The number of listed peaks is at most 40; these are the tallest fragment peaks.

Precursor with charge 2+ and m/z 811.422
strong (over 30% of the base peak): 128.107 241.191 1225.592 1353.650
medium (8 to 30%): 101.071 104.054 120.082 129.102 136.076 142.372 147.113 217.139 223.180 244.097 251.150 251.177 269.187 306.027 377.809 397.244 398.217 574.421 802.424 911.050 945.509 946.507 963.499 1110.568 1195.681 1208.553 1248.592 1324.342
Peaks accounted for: 101.07 is immonium Q, 120.08 is immonium F, 128.11 is a1, 129.10 is y1-H2O, 147.11 is y1, 241.19 is a2, 251.18 is b2-H2O, 269.19 is b2, 397.24 is b3, 802.42 is prec-H2O(2+), 963.50 is y8, 1110.57 is y9, 1208.55 is y10-NH3, 1225.59 is y10, 1248.59 is b10, 1353.65 is y11
Call: [Acetyl]-LLQDFFNGRDLNK
Estimated confidence: low, 60%
Measured neutral mass: 1620.829 Da

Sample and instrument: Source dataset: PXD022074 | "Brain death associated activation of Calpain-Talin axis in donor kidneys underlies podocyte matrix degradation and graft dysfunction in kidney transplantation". Species sampled: Homo sapiens. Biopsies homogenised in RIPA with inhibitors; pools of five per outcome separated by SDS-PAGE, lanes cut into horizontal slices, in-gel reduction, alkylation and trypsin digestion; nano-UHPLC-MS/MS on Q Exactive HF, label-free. Sample conditions: run type: fraction series; material: kidney cortex biopsy, pooled; fraction: gel slice 10. Proteins were cut into peptides with trypsin. Instrument of acquisition: Q Exactive HF.